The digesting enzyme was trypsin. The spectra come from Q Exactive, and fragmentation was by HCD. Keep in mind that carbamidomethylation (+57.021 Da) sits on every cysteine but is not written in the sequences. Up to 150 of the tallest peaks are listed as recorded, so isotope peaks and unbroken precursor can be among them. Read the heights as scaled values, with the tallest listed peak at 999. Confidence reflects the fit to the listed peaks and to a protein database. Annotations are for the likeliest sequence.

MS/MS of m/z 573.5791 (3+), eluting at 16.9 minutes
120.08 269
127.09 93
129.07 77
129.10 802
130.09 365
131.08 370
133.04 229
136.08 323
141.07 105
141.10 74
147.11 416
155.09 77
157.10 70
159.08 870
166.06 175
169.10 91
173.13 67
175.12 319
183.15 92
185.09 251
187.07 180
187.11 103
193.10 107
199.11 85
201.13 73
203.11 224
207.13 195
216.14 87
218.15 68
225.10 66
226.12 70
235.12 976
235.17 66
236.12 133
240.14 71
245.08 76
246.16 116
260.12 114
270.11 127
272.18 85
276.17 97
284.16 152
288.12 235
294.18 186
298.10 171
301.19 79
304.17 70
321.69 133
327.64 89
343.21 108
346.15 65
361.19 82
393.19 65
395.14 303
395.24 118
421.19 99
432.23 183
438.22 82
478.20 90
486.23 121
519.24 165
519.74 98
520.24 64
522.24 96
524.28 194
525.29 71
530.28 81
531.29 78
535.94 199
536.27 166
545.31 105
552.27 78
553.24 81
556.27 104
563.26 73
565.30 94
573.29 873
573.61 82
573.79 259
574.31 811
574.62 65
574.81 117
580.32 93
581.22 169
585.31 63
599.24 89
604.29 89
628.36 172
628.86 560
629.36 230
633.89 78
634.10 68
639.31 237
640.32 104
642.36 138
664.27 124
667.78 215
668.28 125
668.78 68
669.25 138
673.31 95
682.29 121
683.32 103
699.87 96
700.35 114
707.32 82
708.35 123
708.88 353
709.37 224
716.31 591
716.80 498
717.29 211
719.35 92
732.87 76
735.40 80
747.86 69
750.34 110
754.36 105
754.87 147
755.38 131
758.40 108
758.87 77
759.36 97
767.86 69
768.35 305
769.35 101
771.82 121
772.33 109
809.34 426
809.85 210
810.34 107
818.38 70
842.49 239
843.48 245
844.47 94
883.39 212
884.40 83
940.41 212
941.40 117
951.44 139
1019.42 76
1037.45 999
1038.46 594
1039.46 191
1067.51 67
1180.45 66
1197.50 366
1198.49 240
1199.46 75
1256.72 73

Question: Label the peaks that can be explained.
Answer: 147.11 [y1 +K], 294.18 [y2 +F], 395.24 [y3 +T], 524.28 [y4 +E], 639.31 [y5 +D], 768.35 [y6 +E], 883.39 [y7 +D], 940.41 [y8 +G], 1037.45 [y9 +P], 519.24 [y9^2], 1197.50 [y10 +C], 599.24 [y10^2], 667.78 [y11^2 +H], 716.31 [y12^2 +P], 809.34 [y14^2 +GE], 159.08 [b2 +TG], 288.12 [b3 +E], 522.24 [b5 +PH], 129.10 [y1-H2O], 130.09 [y1-NH3], 750.34 [y6-H2O], 1180.45 [y10-NH3], 771.82 [y13-H2O^2], 141.07 [b2-H2O], 270.11 [b3-H2O], 664.27 [b6-H2O], 131.08 [a2], 421.19 [int GEPH], 120.08 [immonium F], 133.04 [immonium C(cam)], 519.74 [y9^2 M+1], 640.32 [y5 M+1], 668.28 [y11^2 M+1], 668.78 [y11^2 M+2], 769.35 [y6 M+1], 772.33 [y13-H2O^2 M+1], 809.85 [y14^2 M+1], 1038.46 [y9 M+1], 1039.46 [y9 M+2]

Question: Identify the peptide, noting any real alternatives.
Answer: TGEPHCPGDEDETFK (0.99)

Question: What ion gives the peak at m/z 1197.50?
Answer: m/z 1197.50 represents y10, namely the last 10 residues (CPGDEDETFK), charge 1+.

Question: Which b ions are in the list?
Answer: b2, b3 and b5.

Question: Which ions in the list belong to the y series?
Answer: y1, y2, y3, y4, y5, y6, y7, y8, y9, y10, y11, y12 and y14.

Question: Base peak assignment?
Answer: Assignment for m/z 1037.45: y9, i.e. the last 9 residues (PGDEDETFK), charge 1+.